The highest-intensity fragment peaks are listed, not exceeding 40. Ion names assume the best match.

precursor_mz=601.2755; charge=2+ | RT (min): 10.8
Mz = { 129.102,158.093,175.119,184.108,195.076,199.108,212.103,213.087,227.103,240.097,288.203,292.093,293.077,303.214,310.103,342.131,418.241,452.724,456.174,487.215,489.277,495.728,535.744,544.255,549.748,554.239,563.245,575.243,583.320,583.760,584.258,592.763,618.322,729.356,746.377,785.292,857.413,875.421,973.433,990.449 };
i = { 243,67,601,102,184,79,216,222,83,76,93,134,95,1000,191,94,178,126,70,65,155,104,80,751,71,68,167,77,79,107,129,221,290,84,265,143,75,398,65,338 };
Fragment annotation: y1 175.119, y2 303.214, y3 418.241, y4 489.277, y5 618.322, y6 746.377, y7 875.421, y8 990.449, y8++ 495.728, y9++ 544.255, b2 212.103, b4 456.174, y1-NH3 158.093, y6-NH3 729.356, y7-H2O 857.413, y8-NH3++ 487.215, y9-NH3++ 535.744, b2-NH3 195.076, b3-NH3 310.103, a2 184.108, parent-NH3++ 592.763, internal-PD 213.087, internal-PDE 342.131
Suggested sequence: NPDEQEADKR
Assignment confidence: 0.99
Modifications: none
Molecular formula: C47H76N16O21
Bond coverage: 9 of 9
Source protein: FMRFamide-related neuropeptides (FMRFa, B6E465)
Measured neutral mass: 1200.536 Da
Order not shown by the fragments: none

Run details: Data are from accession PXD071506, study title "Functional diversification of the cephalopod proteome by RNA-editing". The study's record names Homo sapiens and Doryteuthis pealeii. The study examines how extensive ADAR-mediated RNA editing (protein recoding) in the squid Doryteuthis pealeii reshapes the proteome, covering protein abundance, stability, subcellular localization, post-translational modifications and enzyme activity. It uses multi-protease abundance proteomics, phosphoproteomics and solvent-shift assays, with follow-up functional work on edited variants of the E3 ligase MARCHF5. The sample was digested using trypsin. Fragmentation was carried out by HCD, with Orbitrap Exploris 480 as the instrument.